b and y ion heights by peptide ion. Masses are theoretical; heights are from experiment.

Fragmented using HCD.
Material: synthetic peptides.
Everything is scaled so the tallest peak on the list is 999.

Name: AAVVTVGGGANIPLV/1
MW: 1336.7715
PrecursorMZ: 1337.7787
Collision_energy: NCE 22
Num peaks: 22
328.223 24 y3
341.218 4 b4
441.307 6 y4
442.266 8 b5
541.334 21 b6
555.350 2 y5
598.356 10 b7
626.387 2 y6
655.377 8 b8
683.409 7 y7
712.399 24 b9
740.430 11 y8
783.436 57 b10
797.452 61 y9
896.520 14 y10
897.479 140 b11
997.568 21 y11
1010.563 999 b12
1096.636 7 y12
1107.616 7 b13
1195.704 2 y13
1220.700 28 b14

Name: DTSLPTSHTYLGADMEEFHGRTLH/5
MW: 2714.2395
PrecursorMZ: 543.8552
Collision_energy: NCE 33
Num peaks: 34
156.077 999 y1
195.115 5 y5+++
217.082 188 b2
269.161 37 y2
292.169 23 y5++
304.114 38 b3
360.699 134 y6++
419.533 24 y10+++
420.198 12 b8++
434.233 110 y7++
457.875 8 y11+++
498.754 105 y8++
526.310 12 y4
538.256 17 y14+++
552.254 6 b10++
563.275 164 y9++
583.331 152 y5
628.796 122 y10++
671.979 13 y17+++
686.309 99 y11++
702.330 21 b7
720.390 85 y6
721.828 37 y12++
734.673 22 y19+++
750.338 163 y13++
767.024 74 y20+++
806.880 73 y14++
839.389 11 b8
867.458 36 y7
888.412 25 y15++
938.936 25 y16++
940.437 12 b9
996.501 18 y8
1007.465 10 y17++

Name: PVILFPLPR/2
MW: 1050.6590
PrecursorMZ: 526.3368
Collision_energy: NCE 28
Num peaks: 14
175.119 34 y1
197.128 830 b2
272.172 30 y2
310.213 565 b3
315.192 27 y5++
385.256 22 y3
423.297 269 b4
428.276 27 y7++
482.309 696 y4
570.365 137 b5
629.377 763 y5
742.461 699 y6
855.545 999 y7
954.614 129 y8

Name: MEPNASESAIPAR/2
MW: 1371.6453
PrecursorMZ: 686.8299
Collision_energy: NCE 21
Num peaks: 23
175.119 3 y1
246.156 1 y2
261.090 74 b2
343.209 134 y3
358.143 2 b3
456.293 19 y4
472.186 3 b4
527.330 11 y5
543.223 26 b5
556.788 999 y11++
614.362 23 y6
621.310 13 y12++
630.255 9 b6
743.405 14 y7
759.298 7 b7
830.437 44 y8
846.330 4 b8
901.474 16 y9
917.367 13 b9
1015.517 7 y10
1030.451 57 b10
1112.569 80 y11
1241.612 1 y12

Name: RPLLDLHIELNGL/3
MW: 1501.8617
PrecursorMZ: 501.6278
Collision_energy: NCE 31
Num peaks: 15
132.102 180 y1
189.123 159 y2
254.161 43 b2
367.245 102 b3
423.253 737 b7++
479.795 226 b8++
544.317 999 b9++
595.356 322 b5
600.859 232 b10++
657.880 111 b11++
658.377 76 y6
686.391 204 b12++
708.440 282 b6
845.499 173 b7
958.583 44 b8

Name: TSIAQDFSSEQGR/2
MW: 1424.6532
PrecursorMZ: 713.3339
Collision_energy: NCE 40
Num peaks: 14
175.119 821 y1
189.087 639 b2
232.140 199 y2
302.171 200 b3
360.199 435 y3
373.208 77 b4
489.242 123 y4
576.274 243 y5
663.306 565 y6
810.374 999 y7
925.401 665 y8
1053.460 393 y9
1124.497 610 y10
1237.581 74 y11

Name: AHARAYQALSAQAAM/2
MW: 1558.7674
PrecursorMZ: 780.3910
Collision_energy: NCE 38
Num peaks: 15
150.058 186 y1
209.103 174 b2
221.095 125 y2
399.704 605 b7++
435.222 999 b8++
491.764 241 b9++
535.281 259 b10++
570.799 88 b11++
670.342 121 b6
670.347 121 b13++
798.401 276 b7
869.438 530 b8
982.522 227 b9
1069.554 119 b10
1140.591 286 b11

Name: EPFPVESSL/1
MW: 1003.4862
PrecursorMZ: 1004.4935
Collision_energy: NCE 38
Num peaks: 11
132.102 255 y1
219.134 999 y2
227.103 941 b2
306.166 283 y3
374.171 380 b3
435.209 229 y4
471.224 578 b4
534.277 61 y5
570.292 86 b5
631.330 737 y6
778.398 68 y7

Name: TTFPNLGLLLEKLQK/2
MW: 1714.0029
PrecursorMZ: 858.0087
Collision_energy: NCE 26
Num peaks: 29
147.113 31 y1
203.103 51 b2
275.171 38 y2
350.171 21 b3
388.255 32 y3
447.224 4 b4
516.350 56 y4
561.267 15 b5
634.900 5 y11++
645.393 42 y5
683.427 999 y12++
731.372 11 b7
756.961 480 y13++
758.477 75 y6
784.956 18 b14++
807.485 26 y14++
844.456 21 b8
871.561 95 y7
957.540 17 b9
984.645 34 y8
1041.667 189 y9
1070.625 4 b10
1154.751 41 y10
1199.667 16 b11
1268.794 33 y11
1365.846 202 y12
1440.846 22 b13
1512.915 12 y13
1568.905 13 b14

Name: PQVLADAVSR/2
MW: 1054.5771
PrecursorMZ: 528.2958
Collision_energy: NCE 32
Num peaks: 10
175.119 237 y1
226.119 999 b2
325.187 390 b3
361.219 83 y3
432.257 244 y4
547.283 166 y5
618.321 382 y6
731.405 646 y7
830.473 869 y8
958.532 222 y9

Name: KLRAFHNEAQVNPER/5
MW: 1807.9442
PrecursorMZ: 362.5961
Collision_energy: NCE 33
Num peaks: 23
175.119 883 y1
201.111 451 y3++
242.186 10 b2
289.836 42 b7+++
304.162 337 y2
308.700 16 b5++
332.851 260 b8+++
356.530 128 b9+++
377.230 300 b6++
398.287 14 b3
399.216 8 b10+++
401.214 999 y3
407.214 33 y7++
432.239 64 b11+++
434.251 415 b7++
498.772 624 b8++
515.257 57 y4
534.291 594 b9++
598.320 125 b10++
616.393 66 b5
753.452 84 b6
867.495 13 b7
1067.574 13 b9

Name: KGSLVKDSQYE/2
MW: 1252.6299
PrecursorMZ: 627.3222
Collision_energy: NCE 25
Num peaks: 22
148.060 170 y1
186.124 98 b2
273.156 37 b3
311.124 768 y2
386.240 226 b4
408.235 19 b8++
439.182 28 y3
472.264 119 b9++
485.308 549 b5
526.214 72 y4
553.796 999 b10++
613.403 183 b6
641.241 54 y5
728.430 147 b7
769.336 274 y6
815.462 68 b8
868.405 232 y7
943.521 430 b9
981.489 45 y8
1068.521 105 y9
1106.584 49 b10
1125.542 388 y10